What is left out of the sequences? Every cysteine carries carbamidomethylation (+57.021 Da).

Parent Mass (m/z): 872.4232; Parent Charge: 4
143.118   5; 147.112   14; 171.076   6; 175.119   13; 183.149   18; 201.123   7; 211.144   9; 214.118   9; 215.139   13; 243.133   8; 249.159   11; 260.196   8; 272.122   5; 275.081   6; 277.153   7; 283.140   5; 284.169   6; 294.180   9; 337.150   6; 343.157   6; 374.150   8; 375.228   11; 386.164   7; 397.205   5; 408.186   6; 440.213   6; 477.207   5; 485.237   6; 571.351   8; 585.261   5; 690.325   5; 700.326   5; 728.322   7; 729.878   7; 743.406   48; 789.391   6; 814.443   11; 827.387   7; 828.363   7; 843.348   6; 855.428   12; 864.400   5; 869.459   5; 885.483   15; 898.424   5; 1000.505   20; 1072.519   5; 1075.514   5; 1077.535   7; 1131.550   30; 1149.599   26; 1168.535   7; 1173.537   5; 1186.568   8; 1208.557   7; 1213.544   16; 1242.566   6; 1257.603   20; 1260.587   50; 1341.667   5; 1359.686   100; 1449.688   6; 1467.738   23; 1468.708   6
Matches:
1. IESSSSHVAEGETLDLNCVVPGQAHAQVTWHK 90%
Modified residues: only the fixed ones
Molecular formula: C149H232N44O51S
Precursor mass error: +0.1 ppm
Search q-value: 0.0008
Protein match: Basement membrane-specific heparan sulfate proteoglycan core protein (HSPG2, P98160)
Protein positions: 2731-2762
Organism: Homo sapiens
Precursor neutral mass: 3485.664 Da
Order not shown by the fragments: I1-E2, S3-H7, E10-V19, P21-H25, A26-W30
Fragment matches: y1 at 147.112; y2 at 284.169; y7 at 869.459; y12 at 1359.686; y13^2 at 729.878; b2 at 243.133; b7 at 728.322; b8 at 827.387; b9 at 898.424; y12-H2O at 1341.667; b28-H2O^2 at 1449.688; a2 at 215.139; a7 at 700.326; internal PGQ at 283.140; internal NCV at 374.150

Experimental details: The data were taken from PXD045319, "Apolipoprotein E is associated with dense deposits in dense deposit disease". Species of origin: Homo sapiens. Experimental condition: material: laser-microdissected glomeruli (FFPE kidney biopsy); clinical group: dense deposit disease. The proteins had been digested by trypsin.